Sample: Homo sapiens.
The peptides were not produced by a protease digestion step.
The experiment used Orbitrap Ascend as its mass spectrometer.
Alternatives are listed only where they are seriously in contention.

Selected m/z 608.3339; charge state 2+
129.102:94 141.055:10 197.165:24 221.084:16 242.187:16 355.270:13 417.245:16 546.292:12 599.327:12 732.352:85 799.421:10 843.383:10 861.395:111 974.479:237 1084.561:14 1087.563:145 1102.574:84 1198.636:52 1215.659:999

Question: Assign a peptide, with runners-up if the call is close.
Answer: KLLEGEEERL
Probability correct: 99%

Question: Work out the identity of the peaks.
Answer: 417.245 = y3, 546.292 = y4, 732.352 = y6, 861.395 = y7, 974.479 = y8, 1087.563 = y9, 242.187 = b2, 355.270 = b3, 799.421 = b7, 1084.561 = b9, 843.383 = y7-H2O, 599.327 = precursor-H2O++, 1215.659 = precursor

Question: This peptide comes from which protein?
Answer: Lamin-B1 (LMNB1, P20700), residues 379 to 388 (shared; other genes: 2).

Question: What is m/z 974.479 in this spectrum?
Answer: Identity of m/z 974.479: y8 - the last 8 residues (LEGEEERL), charge 1+.

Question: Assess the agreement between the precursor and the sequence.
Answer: The mass error is +2.1 ppm, as the calculated m/z is 608.3326.

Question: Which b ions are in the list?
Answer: b2, b3, b7 and b9.